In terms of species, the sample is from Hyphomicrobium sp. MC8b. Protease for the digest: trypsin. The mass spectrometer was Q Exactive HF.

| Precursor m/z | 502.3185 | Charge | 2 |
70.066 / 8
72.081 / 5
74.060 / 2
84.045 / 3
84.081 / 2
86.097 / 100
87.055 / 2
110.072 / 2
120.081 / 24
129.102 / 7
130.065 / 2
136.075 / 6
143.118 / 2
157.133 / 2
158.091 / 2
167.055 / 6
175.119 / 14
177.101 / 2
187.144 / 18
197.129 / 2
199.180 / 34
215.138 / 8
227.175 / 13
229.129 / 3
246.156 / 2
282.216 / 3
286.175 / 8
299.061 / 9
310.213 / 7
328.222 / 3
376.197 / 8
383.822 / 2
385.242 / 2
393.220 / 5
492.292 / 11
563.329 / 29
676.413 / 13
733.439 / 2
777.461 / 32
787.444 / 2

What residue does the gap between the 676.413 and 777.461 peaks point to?
Observed difference: 101.048. Matching residue: threonine (T). Residue mass: 101.048.

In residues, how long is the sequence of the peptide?
It contains 9 residues.

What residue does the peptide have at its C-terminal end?
Residue: arginine (R).

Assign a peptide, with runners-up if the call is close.
LLTIAVFAR
ID confidence: 0.99

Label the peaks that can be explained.
175.119 [y1] | 246.156 [y2] | 393.220 [y3] | 492.292 [y4] | 563.329 [y5] | 676.413 [y6] | 777.461 [y7] | 227.175 [b2] | 328.222 [b3] | 158.091 [y1-17] | 229.129 [y2-17] | 376.197 [y3-17] | 310.213 [b3-18] | 199.180 [a2] | 187.144 [int LT-28] | 197.129 [int LT-18] | 215.138 [int LT] | 286.175 [int TIA] | 385.242 [int TIAV] | 72.081 [V immonium] | 74.060 [T immonium] | 86.097 [L/I immonium] | 120.081 [F immonium]

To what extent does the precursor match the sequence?
Compared with the calculated m/z (502.3186), the error amounts to -0.2 ppm.

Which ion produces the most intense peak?
Assignment for m/z 86.097: L/I immonium, i.e. the immonium ion of leucine or isoleucine.

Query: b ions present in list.
b2 and b3.